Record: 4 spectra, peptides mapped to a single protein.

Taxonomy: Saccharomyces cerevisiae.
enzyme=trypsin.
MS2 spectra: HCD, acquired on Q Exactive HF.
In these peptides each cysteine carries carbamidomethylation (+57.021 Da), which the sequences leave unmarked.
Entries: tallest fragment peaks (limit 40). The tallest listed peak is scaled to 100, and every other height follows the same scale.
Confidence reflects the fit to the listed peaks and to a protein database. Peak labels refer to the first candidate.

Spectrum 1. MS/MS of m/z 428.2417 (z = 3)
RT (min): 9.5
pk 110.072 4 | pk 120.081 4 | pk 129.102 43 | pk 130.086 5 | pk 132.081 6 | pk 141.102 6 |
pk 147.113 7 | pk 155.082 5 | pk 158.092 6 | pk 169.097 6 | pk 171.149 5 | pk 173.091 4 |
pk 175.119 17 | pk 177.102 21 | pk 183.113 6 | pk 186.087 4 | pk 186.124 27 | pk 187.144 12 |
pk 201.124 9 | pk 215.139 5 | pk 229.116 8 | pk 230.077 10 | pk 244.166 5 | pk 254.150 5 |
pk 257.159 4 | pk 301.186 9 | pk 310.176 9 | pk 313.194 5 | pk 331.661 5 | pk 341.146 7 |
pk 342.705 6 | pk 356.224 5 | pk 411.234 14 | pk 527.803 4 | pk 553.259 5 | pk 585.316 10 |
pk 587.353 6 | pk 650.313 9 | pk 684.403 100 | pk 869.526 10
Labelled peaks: 155.082: internal PG; 158.092: y1-NH3+; 175.119: y1+; 186.087: internal NA; 186.124: internal GK; 201.124: a2+; 229.116: b2+; 230.077: internal DN; 257.159: internal AGK; 342.705: y6++; 527.803: y10++; 585.316: y11++; 587.353: y5+; 684.403: y6+; 869.526: y8+
Assignment: IDNAGKPGEILR
Est. probability: 99%

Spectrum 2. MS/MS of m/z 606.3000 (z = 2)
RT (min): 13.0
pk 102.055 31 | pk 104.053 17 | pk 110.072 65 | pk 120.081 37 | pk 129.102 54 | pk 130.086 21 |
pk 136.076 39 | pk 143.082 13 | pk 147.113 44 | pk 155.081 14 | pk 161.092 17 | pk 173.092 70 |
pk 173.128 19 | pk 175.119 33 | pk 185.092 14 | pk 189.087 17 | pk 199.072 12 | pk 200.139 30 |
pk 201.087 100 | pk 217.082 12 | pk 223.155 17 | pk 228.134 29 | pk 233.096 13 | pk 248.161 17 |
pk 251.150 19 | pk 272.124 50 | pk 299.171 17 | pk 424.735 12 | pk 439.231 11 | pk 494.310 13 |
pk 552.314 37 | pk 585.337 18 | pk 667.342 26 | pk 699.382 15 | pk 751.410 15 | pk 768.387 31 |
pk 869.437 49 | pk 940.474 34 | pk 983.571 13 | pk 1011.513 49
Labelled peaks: 102.055: imm E; 136.076: imm Y; 143.082: internal AA; 173.092: a2+; 175.119: y1+; 189.087: internal TD-CO; 199.072: internal TD-H2O; 201.087: b2+; 217.082: internal TD; 272.124: b3+; 439.231: y3+; 552.314: y4+; 667.342: y5+; 768.387: y6+; 869.437: y7+; 940.474: y8+; 1011.513: y9+
Assignment: AEAATTDLTYR
Est. probability: 99%

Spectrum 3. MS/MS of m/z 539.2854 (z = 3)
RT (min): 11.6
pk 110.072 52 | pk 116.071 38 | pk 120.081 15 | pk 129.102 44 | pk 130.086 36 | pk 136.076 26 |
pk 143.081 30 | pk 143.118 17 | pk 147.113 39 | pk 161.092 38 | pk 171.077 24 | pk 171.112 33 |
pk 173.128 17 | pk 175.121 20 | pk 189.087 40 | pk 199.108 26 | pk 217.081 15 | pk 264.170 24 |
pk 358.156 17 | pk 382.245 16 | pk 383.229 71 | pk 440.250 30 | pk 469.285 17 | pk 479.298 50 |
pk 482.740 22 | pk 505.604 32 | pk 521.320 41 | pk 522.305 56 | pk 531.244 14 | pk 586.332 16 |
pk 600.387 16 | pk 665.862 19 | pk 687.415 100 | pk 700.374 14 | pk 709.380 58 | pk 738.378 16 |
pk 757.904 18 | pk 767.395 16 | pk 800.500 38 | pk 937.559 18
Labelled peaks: 110.072: imm H; 129.102: y1-H2O+; 130.086: y1-NH3+; 136.076: imm Y; 147.113: y1+; 161.092: internal ST-CO; 171.077: internal ST-H2O; 171.112: a2+; 189.087: internal ST; 199.108: b2+; 469.285: y8++; 505.604: y13+++; 600.387: y5+; 665.862: y11++; 687.415: y6+; 700.374: y12-H2O++; 709.380: y12++; 757.904: y13++; 800.500: y7+; 937.559: y8+
Assignment: TPSTYEHISSLRPK
Est. probability: 99%

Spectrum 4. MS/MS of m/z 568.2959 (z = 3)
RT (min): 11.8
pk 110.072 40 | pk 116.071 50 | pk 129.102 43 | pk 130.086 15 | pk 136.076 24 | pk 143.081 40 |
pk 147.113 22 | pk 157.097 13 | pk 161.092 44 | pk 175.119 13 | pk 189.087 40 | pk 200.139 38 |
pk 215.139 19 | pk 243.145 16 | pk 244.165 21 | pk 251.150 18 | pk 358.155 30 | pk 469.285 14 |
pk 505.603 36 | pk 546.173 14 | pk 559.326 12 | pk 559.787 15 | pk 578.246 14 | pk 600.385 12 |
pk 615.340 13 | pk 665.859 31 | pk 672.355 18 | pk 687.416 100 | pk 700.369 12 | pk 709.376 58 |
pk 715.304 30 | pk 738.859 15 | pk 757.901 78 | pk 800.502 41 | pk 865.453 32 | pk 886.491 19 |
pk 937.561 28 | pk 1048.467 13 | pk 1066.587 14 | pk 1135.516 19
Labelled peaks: 110.072: imm H; 129.102: y1-H2O+; 130.086: y1-NH3+; 136.076: imm Y; 147.113: y1+; 161.092: a2+; 189.087: b2+; 244.165: y2+; 251.150: internal HI; 469.285: y8++; 505.603: y13+++; 578.246: internal PSTYE; 600.385: y5+; 615.340: y10++; 665.859: y11++; 687.416: y6+; 700.369: y12-H2O++; 709.376: y12++; 715.304: internal PSTYEH; 757.901: y13++; 800.502: y7+; 937.561: y8+; 1066.587: y9+
Assignment: STPSTYEHISSLRPK
Est. probability: 99%

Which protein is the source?
Transcriptional modulator WTM1 (WTM1, Q12363).

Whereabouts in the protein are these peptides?
STPSTYEHISSLRPK (9-23), TPSTYEHISSLRPK (10-23), IDNAGKPGEILR (205-216), AEAATTDLTYR (299-309).

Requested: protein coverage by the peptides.
They cover 9% of the protein, 38 of its 437 residues.